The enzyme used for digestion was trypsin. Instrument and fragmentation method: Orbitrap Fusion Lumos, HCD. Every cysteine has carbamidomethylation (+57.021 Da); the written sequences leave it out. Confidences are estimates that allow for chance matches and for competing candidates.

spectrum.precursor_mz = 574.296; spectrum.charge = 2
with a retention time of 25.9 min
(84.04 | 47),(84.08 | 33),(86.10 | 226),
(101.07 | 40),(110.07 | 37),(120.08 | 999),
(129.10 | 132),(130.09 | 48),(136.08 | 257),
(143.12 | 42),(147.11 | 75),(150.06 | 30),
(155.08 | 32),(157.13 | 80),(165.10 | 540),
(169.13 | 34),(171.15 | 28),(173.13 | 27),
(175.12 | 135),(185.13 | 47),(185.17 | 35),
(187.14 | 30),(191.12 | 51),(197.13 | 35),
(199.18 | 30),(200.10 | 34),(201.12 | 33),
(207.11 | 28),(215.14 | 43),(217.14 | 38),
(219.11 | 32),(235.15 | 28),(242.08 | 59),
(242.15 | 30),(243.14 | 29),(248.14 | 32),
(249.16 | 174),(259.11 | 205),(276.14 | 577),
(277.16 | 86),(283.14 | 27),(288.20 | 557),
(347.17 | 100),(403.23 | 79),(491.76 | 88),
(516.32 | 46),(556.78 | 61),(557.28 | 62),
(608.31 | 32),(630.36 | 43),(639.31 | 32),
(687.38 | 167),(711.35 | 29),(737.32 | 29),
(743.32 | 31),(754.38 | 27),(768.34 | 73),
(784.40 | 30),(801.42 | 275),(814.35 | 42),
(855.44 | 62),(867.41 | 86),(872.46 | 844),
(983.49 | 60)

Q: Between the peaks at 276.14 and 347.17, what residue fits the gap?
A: Subtraction gives 71.03, which matches the residue mass of alanine (A) (71.04).

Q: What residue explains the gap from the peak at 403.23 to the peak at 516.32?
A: A gap of 113.09 fits leucine or isoleucine (L/I), residue mass 113.08.

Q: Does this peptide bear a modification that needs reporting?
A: The answer is no.

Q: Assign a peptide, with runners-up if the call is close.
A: FQANGNLDIR (almost certain, 99%)

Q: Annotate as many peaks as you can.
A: 84.04 is imm. Q-NH3; 86.10 is imm. L/I; 101.07 is imm. Q; 120.08 is imm. F; 175.12 is y1+; 200.10 is int(QA); 248.14 is a2+; 259.11 is b2-NH3+; 276.14 is b2+; 288.20 is y2+; 347.17 is b3+; 403.23 is y3+; 491.76 is y9-H2O++; 516.32 is y4+; 630.36 is y5+; 687.38 is y6+; 784.40 is y7-NH3+; 801.42 is y7+; 855.44 is y8-NH3+; 872.46 is y8+; 983.49 is y9-NH3+

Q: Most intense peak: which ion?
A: Identity of m/z 120.08: imm. F - the immonium ion of phenylalanine.